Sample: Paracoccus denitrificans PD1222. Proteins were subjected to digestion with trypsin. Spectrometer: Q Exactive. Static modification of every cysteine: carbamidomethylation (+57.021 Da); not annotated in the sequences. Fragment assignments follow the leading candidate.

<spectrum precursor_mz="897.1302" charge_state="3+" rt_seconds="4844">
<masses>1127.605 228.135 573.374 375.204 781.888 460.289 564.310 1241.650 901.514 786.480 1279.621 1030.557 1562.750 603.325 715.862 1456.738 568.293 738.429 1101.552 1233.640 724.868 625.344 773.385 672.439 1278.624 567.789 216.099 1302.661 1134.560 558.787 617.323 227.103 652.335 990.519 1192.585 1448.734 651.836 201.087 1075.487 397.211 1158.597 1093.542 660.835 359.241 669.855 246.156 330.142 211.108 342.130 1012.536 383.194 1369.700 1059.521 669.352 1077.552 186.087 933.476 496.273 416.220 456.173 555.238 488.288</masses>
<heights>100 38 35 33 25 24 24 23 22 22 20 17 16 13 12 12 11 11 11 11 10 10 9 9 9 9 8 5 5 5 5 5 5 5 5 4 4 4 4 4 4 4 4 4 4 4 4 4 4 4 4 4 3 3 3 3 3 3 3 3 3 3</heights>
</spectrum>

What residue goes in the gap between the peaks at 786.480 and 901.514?
Subtraction gives 115.034, which matches the residue mass of aspartate (D) (115.027).

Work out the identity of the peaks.
246.156 (y2); 359.241 (y3); 460.289 (y4); 573.374 (y5); 672.439 (y6); 786.480 (y7); 901.514 (y8); 1030.557 (y9); 1127.605 (y10); 564.310 (y10^2+); 1241.650 (y11); 1369.700 (y12); 1456.738 (y13); 1101.552 (y20^2+); 228.135 (b2); 375.204 (b3); 488.288 (b4); 625.344 (b5); 738.429 (b6); 990.519 (b8); 1077.552 (b9); 1134.560 (b10); 567.789 (b10^2+); 1233.640 (b11); 617.323 (b11^2+); 660.835 (b12^2+); 1448.734 (b13); 724.868 (b13^2+); 781.888 (b14^2+); 1012.536 (y9-H2O); 211.108 (b2-NH3); 558.787 (b10-H2O^2+); 1302.661 (b12-H2O); 651.836 (b12-H2O^2+); 652.335 (b12-NH3^2+); 715.862 (b13-H2O^2+); 773.385 (b14-NH3^2+); 216.099 (internal SQ); 227.103 (internal PE); 330.142 (internal SQN); 342.130 (internal PED); 456.173 (internal NPED); 555.238 (internal PEDNV); 568.293 (b10^2+ 13C)

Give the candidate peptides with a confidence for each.
1) LNFIHIDHSGVSQNPEDNVITLAR (0.99)

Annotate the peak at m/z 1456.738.
m/z 1456.738 = y13; the last 13 residues (SQNPEDNVITLAR), charge 1+.